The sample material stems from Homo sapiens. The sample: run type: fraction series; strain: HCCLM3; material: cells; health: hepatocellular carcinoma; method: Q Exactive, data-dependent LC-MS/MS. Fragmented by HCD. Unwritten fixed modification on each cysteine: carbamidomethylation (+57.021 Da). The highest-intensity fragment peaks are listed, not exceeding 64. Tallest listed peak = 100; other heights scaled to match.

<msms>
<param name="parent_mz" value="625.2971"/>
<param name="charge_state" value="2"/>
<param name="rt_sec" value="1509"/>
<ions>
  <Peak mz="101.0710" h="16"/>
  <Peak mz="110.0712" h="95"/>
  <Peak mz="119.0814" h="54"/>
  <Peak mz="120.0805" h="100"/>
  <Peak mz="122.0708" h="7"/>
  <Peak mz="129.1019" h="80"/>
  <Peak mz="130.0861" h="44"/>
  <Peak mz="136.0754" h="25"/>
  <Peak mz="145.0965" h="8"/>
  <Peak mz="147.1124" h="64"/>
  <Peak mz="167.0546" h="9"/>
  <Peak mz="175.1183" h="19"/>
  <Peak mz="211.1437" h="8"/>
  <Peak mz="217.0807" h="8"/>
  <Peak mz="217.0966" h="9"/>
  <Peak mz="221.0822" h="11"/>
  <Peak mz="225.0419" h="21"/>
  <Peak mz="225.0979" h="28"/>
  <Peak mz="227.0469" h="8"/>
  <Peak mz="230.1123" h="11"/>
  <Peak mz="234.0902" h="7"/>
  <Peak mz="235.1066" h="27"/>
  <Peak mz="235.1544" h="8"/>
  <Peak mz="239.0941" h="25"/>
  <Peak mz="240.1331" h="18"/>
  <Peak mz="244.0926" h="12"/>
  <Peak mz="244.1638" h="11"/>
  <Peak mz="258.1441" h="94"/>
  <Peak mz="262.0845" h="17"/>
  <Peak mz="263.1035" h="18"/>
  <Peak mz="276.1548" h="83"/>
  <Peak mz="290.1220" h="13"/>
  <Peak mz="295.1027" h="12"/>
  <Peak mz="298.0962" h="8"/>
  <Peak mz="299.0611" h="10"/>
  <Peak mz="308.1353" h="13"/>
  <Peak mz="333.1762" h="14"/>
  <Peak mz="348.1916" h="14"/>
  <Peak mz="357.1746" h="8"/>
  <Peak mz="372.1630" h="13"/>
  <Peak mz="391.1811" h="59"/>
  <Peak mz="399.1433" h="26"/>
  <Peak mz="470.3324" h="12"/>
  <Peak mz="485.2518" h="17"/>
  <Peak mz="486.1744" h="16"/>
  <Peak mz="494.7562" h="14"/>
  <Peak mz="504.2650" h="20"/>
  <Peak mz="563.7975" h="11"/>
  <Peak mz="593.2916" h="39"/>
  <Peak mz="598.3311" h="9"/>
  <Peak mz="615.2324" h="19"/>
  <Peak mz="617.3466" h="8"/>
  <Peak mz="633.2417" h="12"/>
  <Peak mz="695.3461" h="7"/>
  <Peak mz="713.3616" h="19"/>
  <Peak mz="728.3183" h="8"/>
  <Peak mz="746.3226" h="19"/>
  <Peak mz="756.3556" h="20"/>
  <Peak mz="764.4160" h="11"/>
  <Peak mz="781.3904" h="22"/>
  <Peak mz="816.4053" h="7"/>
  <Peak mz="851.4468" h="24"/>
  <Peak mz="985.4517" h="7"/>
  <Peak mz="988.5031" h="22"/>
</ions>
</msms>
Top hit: TCHSFIIN[Deamidated]EK (0.99)
Chemical formula: C54H84N14O18S; Calculated mass: 1248.5809 Da; Mass error: -1.0 ppm; Matched intensity: 65%; Observed mass: 1248.580 Da; Order taken from the database: T1-C2
Peak assignments: 110.0712 (imm H) | 120.0805 (imm F) | 129.1019 (y1-18) | 130.0861 (y1-17) | 147.1124 (y1) | 217.0966 (internal SF-18) | 225.0979 (internal HS) | 234.0902 (a2) | 235.1066 (internal SF) | 258.1441 (y2-18) | 262.0845 (b2) | 276.1548 (y2) | 298.0962 (internal CH) | 348.1916 (internal SFI) | 372.1630 (internal HSF) | 391.1811 (y3) | 399.1433 (b3) | 485.2518 (internal HSFI) | 486.1744 (b4) | 494.7562 (y8^2) | 504.2650 (y4) | 615.2324 (b5-18) | 617.3466 (y5) | 633.2417 (b5) | 728.3183 (b6-18) | 746.3226 (b6) | 764.4160 (y6) | 851.4468 (y7) | 988.5031 (y8)